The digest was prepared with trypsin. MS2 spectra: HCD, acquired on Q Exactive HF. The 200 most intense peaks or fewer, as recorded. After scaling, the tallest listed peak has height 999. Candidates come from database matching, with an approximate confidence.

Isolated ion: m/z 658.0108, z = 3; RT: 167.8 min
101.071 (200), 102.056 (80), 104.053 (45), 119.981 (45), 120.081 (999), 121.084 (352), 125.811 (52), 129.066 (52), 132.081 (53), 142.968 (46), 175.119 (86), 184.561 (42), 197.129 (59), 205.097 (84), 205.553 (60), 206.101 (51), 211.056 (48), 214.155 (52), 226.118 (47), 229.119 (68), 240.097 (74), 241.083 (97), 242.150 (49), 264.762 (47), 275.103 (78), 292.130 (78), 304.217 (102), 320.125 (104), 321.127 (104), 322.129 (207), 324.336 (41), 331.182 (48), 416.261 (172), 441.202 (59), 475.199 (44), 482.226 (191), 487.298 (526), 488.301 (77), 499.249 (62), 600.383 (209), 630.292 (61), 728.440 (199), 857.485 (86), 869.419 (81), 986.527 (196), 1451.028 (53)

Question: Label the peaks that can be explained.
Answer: 101.071 -> a1 | 102.056 -> Imm-E | 104.053 -> Imm-M | 175.119 -> y1 | 214.155 -> a2 | 229.119 -> internal-VE | 242.150 -> b2 | 416.261 -> y3 | 482.226 -> b4-NH3 | 487.298 -> y4 | 488.301 -> y4 M+1 | 499.249 -> b4 | 600.383 -> y5 | 630.292 -> b5 | 728.440 -> y6 | 857.485 -> y7 | 869.419 -> b8-H2O | 986.527 -> y8

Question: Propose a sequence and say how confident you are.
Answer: QIQEMIGSVEEQLAQLR
ID confidence: 99%

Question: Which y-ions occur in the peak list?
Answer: y1, y3, y4, y5, y6, y7 and y8.